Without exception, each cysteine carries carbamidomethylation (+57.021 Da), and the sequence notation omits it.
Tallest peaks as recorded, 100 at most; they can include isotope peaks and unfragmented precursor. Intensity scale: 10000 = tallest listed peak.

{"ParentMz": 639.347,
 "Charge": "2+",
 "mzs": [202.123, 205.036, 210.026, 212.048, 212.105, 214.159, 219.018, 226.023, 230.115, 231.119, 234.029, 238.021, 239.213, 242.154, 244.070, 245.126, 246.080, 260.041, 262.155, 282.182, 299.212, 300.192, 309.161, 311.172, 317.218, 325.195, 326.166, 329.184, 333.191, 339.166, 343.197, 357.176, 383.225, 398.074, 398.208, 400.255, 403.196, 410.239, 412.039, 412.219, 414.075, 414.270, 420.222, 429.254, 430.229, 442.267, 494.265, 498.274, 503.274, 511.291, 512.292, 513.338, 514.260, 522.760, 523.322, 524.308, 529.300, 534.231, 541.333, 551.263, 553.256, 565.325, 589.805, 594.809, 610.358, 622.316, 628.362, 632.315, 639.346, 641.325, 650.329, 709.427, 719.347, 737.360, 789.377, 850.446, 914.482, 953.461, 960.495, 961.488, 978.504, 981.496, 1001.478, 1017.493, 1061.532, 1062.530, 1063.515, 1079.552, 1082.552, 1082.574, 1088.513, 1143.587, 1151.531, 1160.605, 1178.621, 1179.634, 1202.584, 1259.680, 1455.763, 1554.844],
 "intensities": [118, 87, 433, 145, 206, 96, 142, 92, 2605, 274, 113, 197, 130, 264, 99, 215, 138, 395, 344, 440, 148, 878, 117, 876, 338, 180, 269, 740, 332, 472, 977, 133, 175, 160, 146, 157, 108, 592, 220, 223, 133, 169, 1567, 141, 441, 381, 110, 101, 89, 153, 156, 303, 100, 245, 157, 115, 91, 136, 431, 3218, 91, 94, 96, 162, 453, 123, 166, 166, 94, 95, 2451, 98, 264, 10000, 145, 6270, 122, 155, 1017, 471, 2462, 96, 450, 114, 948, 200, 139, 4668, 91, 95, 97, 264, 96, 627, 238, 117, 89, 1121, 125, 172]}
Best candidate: VVTQLSVMSASR [confident, 99%]
Elemental formula: C53H96N16O18S
Explained intensity: 80%
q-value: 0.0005
Protein match: Large ribosomal subunit protein mL40 (MRPL28, P36527)
Protein's organism: Saccharomyces cerevisiae
Observed mass: 1276.679 Da
Order not fixed by the main ion series: S11-R12
Peaks accounted for:
212.105	int. TQ-H2O
230.115	int. TQ
231.119	int. TQ+i
245.126	y2-NH3
262.155	y2
282.182	b3-H2O
300.192	b3
311.172	int. VTQ-H2O
329.184	int. VTQ
333.191	y3
343.197	int. TQL
403.196	y4-NH3
410.239	b4-H2O
420.222	y4
430.229	int. TQLS
442.267	int. VTQL
513.338	a5
523.322	b5-H2O
524.308	b5-NH3
534.231	y5-NH3
541.333	b5
551.263	y5
589.805	y11²⁺
610.358	b6-H2O
628.362	b6
632.315	y6-H2O
639.346	parent²⁺
650.329	y6
709.427	b7-H2O
719.347	y7-H2O
737.360	y7
850.446	y8
960.495	y9-H2O
978.504	y9
1061.532	y10-H2O
1062.530	y10-H2O+i
1079.552	y10
1160.605	y11-H2O
1178.621	y11
1179.634	y11+i

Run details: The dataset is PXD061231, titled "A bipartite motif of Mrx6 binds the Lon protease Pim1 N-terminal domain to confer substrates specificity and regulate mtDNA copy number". Organism: Saccharomyces cerevisiae. Experimental condition: material: mitochondria. Digest: trypsin. Data acquired on impact II. Processing: isotope clusters collapsed and converted to charge 1; other peaks left as measured.